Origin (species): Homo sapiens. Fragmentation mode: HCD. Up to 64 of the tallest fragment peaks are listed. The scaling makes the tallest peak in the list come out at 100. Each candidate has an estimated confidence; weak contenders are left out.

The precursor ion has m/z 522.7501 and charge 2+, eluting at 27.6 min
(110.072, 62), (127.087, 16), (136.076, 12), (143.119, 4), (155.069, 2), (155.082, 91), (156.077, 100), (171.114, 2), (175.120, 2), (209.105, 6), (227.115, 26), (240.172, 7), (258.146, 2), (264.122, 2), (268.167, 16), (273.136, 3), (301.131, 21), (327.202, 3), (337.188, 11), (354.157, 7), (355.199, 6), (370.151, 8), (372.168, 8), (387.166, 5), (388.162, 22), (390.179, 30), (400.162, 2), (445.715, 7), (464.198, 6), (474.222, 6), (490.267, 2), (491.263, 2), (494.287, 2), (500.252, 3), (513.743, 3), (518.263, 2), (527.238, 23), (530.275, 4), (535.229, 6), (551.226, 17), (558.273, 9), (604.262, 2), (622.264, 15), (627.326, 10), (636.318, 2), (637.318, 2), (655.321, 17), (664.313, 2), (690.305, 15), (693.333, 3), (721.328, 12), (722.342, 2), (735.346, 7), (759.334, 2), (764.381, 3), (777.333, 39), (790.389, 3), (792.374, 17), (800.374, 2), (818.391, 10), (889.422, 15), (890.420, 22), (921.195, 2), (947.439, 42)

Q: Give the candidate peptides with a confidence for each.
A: PGLSYHYAH 0.99

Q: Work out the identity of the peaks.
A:
156.077  y_1+ +H
227.115  y_2+ +A
390.179  y_3+ +Y
527.238  y_4+ +H
264.122  y_4++
690.305  y_5+ +Y
777.333  y_6+ +S
890.420  y_7+ +L
445.715  y_7++
947.439  y_8+ +G
474.222  y_8++
155.082  b_2+ +PG
268.167  b_3+ +L
355.199  b_4+ +S
518.263  b_5+ +Y
655.321  b_6+ +H
818.391  b_7+ +Y
889.422  b_8+ +A
209.105  y_2-H2O+
372.168  y_3-H2O+
337.188  b_4-H2O+
500.252  b_5-H2O+
800.374  b_7-H2O+
127.087  a_2+
240.172  a_3+
327.202  a_4+
490.267  a_5+
627.326  a_6+
790.389  a_7+
513.743  prec-H2O++
143.119  internal GL-CO
171.114  internal GL
258.146  internal GLS
273.136  internal YH-CO
301.131  internal YH
370.151  internal SYH-H2O
388.162  internal SYH
464.198  internal YHY
535.229  internal YHYA
551.226  internal SYHY
110.072  immonium H
136.076  immonium Y

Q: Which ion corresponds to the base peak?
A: What appears at m/z 156.077 is y_1+, namely the last residue (H), charge 1+.